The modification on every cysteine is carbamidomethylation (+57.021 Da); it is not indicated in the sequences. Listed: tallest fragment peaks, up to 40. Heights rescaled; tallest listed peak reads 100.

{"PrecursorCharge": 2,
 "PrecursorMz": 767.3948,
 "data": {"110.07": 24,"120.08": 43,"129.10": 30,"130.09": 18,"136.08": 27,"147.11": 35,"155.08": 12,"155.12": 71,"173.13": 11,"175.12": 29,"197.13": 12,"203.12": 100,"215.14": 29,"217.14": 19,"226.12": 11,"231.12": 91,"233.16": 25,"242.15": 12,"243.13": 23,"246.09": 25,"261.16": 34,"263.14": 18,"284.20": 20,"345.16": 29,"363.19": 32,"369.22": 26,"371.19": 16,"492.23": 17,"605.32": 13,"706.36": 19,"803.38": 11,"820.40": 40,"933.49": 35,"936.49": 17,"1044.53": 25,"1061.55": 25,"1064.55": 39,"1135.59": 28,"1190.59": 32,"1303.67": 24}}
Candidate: VMLEQLNTLESEK - near certain, 99%
Mods: none; Calculated mass: 1532.7756 Da; Precursor error: -0.4 ppm; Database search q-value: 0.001; Observed mass: 1532.775 Da; Residues whose order the peaks leave open: V1-M2, S11-E12
Ion assignments:
- 129.10: y1-H2O
- 130.09: y1-NH3
- 147.11: y1
- 197.13: internal TL-H2O
- 203.12: a2
- 215.14: internal TL
- 231.12: b2
- 242.15: internal QL
- 243.13: internal LE
- 363.19: y3
- 371.19: internal LEQ
- 492.23: y4
- 605.32: y5
- 706.36: y6
- 803.38: y7-NH3
- 820.40: y7
- 933.49: y8
- 1044.53: y9-NH3
- 1061.55: y9
- 1190.59: y10
- 1303.67: y11

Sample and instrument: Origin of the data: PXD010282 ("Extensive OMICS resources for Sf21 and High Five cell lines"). The study's record names Spodoptera frugiperda and Trichoplusia ni. Experimental condition: strain: Sf21; material: cells; extract: tryptic peptides, high pH reversed-phase prefractionated; method: MaxQuant Andromeda peak list, HCD FTMS. The sample was digested using trypsin. The software merged each recognised isotope cluster into one peak at charge 1.